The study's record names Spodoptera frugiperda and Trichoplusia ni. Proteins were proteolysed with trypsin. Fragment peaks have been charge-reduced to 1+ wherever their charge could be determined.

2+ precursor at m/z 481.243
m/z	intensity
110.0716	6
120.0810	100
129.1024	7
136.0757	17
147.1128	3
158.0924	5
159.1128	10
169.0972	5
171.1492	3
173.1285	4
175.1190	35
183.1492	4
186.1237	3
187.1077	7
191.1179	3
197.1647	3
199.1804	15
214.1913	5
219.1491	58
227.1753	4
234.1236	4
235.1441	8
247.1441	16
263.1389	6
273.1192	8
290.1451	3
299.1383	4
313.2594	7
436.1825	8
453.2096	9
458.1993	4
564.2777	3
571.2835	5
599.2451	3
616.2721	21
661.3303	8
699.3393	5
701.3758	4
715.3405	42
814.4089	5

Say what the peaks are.
y1+ +R 175.1190, y2+ +D 290.1451, y3+ +Y 453.2096, y4+ +Y 616.2721, y5+ +V 715.3405, y6+ +V 814.4089, b2+ +FV 247.1441, y1-NH3+ 158.0924, y2-NH3+ 273.1192, y3-NH3+ 436.1825, y4-NH3+ 599.2451, a2+ 219.1491, int VY-CO 235.1441, int VY 263.1389, F immonium 120.0810, Y immonium 136.0757

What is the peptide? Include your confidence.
{"FVVYYDR": 0.99}

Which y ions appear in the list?
y1, y2, y3, y4, y5 and y6.

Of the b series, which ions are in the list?
b2.